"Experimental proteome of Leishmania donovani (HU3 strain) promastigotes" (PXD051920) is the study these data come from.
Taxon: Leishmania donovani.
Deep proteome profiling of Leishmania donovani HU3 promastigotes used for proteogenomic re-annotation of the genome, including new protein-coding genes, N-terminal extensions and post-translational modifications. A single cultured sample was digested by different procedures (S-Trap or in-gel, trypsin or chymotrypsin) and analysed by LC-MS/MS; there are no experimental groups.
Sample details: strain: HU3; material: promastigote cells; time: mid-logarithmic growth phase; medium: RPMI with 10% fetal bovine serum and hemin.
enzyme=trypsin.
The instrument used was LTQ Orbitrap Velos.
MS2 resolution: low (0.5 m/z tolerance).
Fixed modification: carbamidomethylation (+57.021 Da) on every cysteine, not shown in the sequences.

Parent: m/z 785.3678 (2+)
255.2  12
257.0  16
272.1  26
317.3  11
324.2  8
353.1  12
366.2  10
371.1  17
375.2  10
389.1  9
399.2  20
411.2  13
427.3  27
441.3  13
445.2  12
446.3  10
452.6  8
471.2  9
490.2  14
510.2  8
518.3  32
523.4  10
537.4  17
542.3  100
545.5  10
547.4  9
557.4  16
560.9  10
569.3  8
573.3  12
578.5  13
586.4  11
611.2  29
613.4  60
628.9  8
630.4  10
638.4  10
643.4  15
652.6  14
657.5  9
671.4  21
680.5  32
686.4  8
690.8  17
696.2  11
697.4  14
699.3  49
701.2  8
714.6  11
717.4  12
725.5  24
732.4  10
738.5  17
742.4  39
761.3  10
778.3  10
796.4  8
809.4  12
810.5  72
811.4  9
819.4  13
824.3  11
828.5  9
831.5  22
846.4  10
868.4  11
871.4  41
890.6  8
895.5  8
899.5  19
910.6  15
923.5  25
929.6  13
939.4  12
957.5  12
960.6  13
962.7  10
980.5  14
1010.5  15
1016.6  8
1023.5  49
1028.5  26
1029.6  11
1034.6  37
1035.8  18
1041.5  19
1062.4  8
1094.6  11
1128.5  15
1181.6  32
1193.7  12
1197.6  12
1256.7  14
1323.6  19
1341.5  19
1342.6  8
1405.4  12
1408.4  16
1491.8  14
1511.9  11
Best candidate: EVCFYEEAPGAGLK, probability 99%
Chemical formula: C70H104N16O23S | Protein: Emp24/gp25L/p24 family/GOLD protein (CGC20_34375, A0A504XM61) | Location: 48-61 | Species: Leishmania donovani
Annotation:
317.3 → y3 +GLK
445.2 → y5 +GA
542.3 → y6 +P
613.4 → y7 +A
742.4 → y8 +E
871.4 → y9 +E
1034.6 → y10 +Y
1181.6 → y11 +F
389.1 → b3 +EVC
699.3 → b5 +FY
828.5 → b6 +E
957.5 → b7 +E
1028.5 → b8 +A
725.5 → y8-NH3
1016.6 → y10-H2O
1323.6 → y12-H2O
371.1 → b3-H2O
939.4 → b7-H2O
1010.5 → b8-H2O
518.3 → b4-H2O or y10²⁺
671.4 → y12²⁺ or a5
1029.6 → b8+i
1035.8 → y10+i